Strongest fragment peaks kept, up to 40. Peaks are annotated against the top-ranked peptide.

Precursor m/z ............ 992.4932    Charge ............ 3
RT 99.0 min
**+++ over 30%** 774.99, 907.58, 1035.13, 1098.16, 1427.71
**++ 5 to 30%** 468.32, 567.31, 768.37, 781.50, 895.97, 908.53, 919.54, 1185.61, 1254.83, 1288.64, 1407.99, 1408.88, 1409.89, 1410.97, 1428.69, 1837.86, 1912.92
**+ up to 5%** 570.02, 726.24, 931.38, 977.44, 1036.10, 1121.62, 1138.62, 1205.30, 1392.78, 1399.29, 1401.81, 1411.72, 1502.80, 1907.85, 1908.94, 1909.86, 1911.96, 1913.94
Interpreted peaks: 907.58 is y8 | 1185.61 is y10 +YD | 1427.71 is y12 +LE | 1837.86 is y16 | 919.54 is y16^2 | 1098.16 is y19^2 +NSR | 1205.30 is y21^2 +VD | 1254.83 is y22^2 +V | 468.32 is b1 +[+304.2071]-Y | 567.31 is b2 +V | 781.50 is b4 +VD | 1138.62 is b7 +NSR | 570.02 is b7^2 | 774.99 is b11^2 | 895.97 is b13^2 +LE | 977.44 is b14^2 +Y | 1035.13 is b15^2 +D | 1121.62 is b7-NH3 | 908.53 is y8 M+1 | 1428.69 is y12 M+1
Best candidate: [+304.2071]-YVVDNSRPPTDLEYDPLSNYSAR
Assignment confidence: 90%
Other contenders: none in contention
Formula: C125[13C]7H200N32[15N]2O44 | Monoisotopic mass: 2974.4633 Da | Precursor mass error: -1.9 ppm | Share of listed intensity explained: 74% | Bonds covered: 8 of 22 | Protein: RNA exonuclease 1 homolog (REXO1, Q8N1G1) | Organism: Homo sapiens | Precursor neutral mass: 2974.458 Da

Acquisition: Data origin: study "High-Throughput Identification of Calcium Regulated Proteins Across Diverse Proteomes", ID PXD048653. Taxonomy: Homo sapiens. The digest was prepared with trypsin. Spectra were acquired by CID fragmentation; the instrument was Orbitrap Eclipse. Fragment tolerance: 0.5 m/z.